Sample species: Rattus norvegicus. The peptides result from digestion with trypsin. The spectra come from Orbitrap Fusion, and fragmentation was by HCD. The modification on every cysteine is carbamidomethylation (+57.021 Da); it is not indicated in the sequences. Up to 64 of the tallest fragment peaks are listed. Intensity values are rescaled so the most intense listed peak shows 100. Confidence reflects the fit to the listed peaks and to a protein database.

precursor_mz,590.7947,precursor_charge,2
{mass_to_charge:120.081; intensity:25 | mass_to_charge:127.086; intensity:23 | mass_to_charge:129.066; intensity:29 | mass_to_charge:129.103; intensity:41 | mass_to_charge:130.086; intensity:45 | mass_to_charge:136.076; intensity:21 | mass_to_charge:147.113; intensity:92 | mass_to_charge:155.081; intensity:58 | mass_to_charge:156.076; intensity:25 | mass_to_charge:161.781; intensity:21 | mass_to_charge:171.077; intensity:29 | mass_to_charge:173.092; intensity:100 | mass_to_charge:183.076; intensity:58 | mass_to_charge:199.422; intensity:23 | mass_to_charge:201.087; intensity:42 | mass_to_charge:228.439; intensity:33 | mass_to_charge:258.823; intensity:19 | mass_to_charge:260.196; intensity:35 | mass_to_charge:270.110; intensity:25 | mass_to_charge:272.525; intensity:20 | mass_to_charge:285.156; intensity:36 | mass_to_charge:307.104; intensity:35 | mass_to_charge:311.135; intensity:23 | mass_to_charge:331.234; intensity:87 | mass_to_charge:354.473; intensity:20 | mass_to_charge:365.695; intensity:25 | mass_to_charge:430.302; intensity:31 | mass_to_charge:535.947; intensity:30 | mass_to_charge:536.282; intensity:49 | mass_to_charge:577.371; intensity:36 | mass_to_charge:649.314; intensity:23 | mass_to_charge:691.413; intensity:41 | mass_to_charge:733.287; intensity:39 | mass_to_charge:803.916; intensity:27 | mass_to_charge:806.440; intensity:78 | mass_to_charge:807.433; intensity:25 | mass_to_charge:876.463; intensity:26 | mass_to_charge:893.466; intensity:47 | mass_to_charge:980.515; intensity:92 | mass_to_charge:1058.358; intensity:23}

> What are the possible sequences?
EASSDNFVAIK (confidence 0.99)

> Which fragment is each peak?
173.09 -> a2; 147.11 -> y1; 331.23 -> y3; 806.44 -> y7; 183.08 -> b2-H2O; 893.47 -> y8; 130.09 -> y1-NH3; 201.09 -> b2; 691.41 -> y6; 129.10 -> y1-H2O; 577.37 -> y5; 260.20 -> y2; 430.30 -> y4; 120.08 -> imm(F); 270.11 -> b3-H2O

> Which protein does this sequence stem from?
UBX domain-containing protein 4 (Ubxn4, Q5HZY0), residues 47 to 57.

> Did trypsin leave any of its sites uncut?
No missed sites.